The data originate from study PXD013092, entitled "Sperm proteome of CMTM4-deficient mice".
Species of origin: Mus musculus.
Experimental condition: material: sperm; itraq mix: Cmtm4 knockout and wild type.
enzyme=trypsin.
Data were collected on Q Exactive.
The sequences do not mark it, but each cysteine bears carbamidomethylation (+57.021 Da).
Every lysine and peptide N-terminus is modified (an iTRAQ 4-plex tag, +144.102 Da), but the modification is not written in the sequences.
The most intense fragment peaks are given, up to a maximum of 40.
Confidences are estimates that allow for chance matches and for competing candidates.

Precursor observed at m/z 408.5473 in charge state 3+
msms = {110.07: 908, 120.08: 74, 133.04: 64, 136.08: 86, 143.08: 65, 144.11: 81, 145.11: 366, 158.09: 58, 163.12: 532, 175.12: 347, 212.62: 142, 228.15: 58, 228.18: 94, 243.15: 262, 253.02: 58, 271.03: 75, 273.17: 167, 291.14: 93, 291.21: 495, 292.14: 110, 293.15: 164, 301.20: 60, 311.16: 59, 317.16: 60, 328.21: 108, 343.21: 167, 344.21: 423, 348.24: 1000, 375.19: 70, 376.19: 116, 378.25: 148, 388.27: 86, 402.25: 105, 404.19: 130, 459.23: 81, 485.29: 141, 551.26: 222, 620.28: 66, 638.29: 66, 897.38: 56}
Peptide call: QYDSTHGK, probability 0.99
Molecular formula: C47[13C]6H82N14[15N]2O17 | Share of listed intensity explained: 51% | Specificity: one end was not made by the enzyme | Residues the ladder does not order: Y2-D3
Fragment ions: 291.21 y1; 348.24 y2; 485.29 y3; 243.15 y3++; 273.17 b1; 551.26 b3; 638.29 b4; 620.28 b4-H2O; 110.07 immonium H; 136.08 immonium Y; 145.11 cleaved tag